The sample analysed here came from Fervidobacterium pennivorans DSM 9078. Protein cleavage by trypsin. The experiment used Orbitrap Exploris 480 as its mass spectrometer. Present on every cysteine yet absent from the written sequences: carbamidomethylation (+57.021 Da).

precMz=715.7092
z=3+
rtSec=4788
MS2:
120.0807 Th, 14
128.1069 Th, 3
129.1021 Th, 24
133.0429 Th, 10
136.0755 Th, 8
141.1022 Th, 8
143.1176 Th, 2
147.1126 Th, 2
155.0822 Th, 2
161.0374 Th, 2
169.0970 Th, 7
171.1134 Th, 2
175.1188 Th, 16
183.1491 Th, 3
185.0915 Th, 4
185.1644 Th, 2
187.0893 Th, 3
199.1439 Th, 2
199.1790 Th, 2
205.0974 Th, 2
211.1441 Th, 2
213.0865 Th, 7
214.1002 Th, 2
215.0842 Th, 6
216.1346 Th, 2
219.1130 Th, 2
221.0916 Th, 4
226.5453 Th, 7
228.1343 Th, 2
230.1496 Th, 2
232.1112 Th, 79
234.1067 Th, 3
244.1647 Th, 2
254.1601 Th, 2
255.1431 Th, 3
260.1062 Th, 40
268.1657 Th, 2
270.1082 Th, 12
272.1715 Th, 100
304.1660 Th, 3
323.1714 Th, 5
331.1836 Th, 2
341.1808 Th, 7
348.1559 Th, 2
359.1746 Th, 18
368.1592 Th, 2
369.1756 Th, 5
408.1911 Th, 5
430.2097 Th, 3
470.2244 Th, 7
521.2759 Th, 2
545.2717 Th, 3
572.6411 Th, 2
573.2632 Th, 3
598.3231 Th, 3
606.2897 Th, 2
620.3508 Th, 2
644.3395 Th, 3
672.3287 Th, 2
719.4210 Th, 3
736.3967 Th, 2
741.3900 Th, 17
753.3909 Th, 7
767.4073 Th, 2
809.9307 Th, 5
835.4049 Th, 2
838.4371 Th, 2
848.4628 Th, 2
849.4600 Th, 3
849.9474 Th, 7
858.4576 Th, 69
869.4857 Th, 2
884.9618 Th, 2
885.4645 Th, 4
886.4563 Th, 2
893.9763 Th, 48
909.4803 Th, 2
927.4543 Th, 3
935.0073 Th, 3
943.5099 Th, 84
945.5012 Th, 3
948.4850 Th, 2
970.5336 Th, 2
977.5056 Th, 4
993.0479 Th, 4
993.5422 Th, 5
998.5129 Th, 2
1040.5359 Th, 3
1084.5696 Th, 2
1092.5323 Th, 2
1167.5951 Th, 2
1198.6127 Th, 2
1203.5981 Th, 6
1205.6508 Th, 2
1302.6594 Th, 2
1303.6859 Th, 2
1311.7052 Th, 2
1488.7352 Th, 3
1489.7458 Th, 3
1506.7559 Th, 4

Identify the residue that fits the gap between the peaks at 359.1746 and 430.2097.
Taking the difference yields 71.0351, in agreement with alanine (A), residue mass 71.0371.

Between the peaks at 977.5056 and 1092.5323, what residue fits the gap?
A difference of 115.0267 is observed; it matches aspartate (D), residue mass 115.0269.

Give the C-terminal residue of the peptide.
Arginine, i.e. R.

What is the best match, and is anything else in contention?
1) CVVAPLGSIRDEEVLNFAR: 0.99

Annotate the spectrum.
{"y_1": 175.1188, "y_5": 620.3508, "y_6": 719.4210, "y_7": 848.4628, "y_8": 977.5056, "y_9": 1092.5323, "y_13^2+": 753.3909, "y_14^2+": 809.9307, "y_15^2+": 858.4576, "y_16^2+": 893.9763, "y_17^2+": 943.5099, "y_18^2+": 993.0479, "b_2": 260.1062, "b_3": 359.1746, "b_4": 430.2097, "y_13-17": 1488.7352, "y_15-18^2+": 849.4600, "y_15-17^2+": 849.9474, "y_16-17^2+": 885.4645, "a_1": 133.0429, "a_2": 232.1112, "a_3": 331.1836, "int(AP-28)": 141.1022, "int(VA-28)": 143.1176, "int(AP)": 169.0970, "int(VA)": 171.1134, "int(PL-28)": 183.1491, "int(VV)": 199.1439, "int(PL)": 211.1441, "int(FA)": 219.1130, "int(LN)": 228.1343, "int(VAP)": 268.1657, "Imm-F": 120.0807, "y_18^2+ 13C": 993.5422, "y_13-17 13C": 1489.7458}

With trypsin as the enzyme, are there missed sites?
Missed cleavages: 1; C-terminal to R10.

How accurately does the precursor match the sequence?
Theory gives m/z 715.7089; the error is then +0.4 ppm.